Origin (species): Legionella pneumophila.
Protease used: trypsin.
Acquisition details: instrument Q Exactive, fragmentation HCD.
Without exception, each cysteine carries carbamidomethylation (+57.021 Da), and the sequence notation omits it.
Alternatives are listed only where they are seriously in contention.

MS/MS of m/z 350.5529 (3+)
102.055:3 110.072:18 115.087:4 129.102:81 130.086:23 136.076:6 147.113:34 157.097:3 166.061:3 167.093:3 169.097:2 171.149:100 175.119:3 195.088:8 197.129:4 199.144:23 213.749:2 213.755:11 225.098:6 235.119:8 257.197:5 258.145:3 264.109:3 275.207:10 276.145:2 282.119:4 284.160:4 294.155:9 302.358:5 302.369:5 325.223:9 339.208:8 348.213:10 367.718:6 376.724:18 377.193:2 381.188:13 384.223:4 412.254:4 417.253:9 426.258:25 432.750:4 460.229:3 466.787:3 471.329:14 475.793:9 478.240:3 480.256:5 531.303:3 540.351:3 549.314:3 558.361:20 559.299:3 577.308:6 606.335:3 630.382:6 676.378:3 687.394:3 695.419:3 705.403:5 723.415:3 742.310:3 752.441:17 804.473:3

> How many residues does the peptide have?
It has 10 residues.

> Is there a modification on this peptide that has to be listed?
None to report.

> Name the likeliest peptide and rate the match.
{"VVVGHSPVKK": 0.99}

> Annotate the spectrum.
171.149 [a2], 129.102 [y1-H2O], 147.113 [y1], 426.258 [y8 2+], 199.144 [b2], 130.086 [y1-NH3], 558.361 [y5], 110.072 [imm. H], 376.724 [y7 2+], 752.441 [y7], 471.329 [y4], 381.188 [int(VGHS)], 275.207 [y2], 348.213 [y6 2+], 325.223 [int(PVK)], 294.155 [int(VGH)], 417.253 [y8-H2O 2+], 475.793 [y9 2+], 195.088 [int(GH)], 339.208 [y6-H2O 2+], 225.098 [int(HS)], 367.718 [y7-H2O 2+], 257.197 [y2-H2O], 412.254 [int(SPVK)], 197.129 [int(PV)], 282.119 [int(GHS)], 284.160 [int(SPV)], 695.419 [y6], 540.351 [y5-H2O], 676.378 [b7], 157.097 [int(VG)], 264.109 [int(GHS-H2O)], 167.093 [int(GH-CO)], 466.787 [y9-H2O 2+]

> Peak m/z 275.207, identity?
Peak at m/z 275.207, assigned y2: the last 2 residues (KK), charge 1+.

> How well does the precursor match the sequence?
The mass error is -2.3 ppm, as the calculated m/z is 350.5537.

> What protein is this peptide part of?
SPOR domain-containing protein (JBJ86_01950, A0AAN5PH53), residues 222 to 231; the same sequence is also encoded elsewhere (other genes: 5).

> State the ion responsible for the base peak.
mz=171.149; ion=a2; description=the first 2 residues (VV), charge 1+, minus CO